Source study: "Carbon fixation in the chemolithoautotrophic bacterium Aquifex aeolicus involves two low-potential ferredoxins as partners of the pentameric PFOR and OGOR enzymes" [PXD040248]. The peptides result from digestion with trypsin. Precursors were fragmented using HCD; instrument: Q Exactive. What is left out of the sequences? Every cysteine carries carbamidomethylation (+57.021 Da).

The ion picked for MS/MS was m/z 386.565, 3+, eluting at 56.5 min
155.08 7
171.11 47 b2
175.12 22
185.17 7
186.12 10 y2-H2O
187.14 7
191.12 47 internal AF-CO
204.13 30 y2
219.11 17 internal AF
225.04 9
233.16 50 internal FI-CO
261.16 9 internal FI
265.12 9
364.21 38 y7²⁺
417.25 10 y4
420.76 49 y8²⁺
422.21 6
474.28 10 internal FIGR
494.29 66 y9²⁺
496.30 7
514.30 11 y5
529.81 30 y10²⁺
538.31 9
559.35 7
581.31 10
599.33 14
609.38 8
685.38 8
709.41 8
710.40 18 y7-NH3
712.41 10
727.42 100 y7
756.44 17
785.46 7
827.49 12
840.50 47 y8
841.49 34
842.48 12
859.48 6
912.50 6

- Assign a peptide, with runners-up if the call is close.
  VAFIGRPNVGK (confident)

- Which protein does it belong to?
  GTPase Der (der, O67749), residues 177 to 187.

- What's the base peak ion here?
  That peak, m/z 727.42, is y7: the last 7 residues (GRPNVGK), charge 1+.

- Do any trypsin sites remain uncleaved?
  It has none.

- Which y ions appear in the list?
  y2, y4, y5, y7, y8, y9 and y10.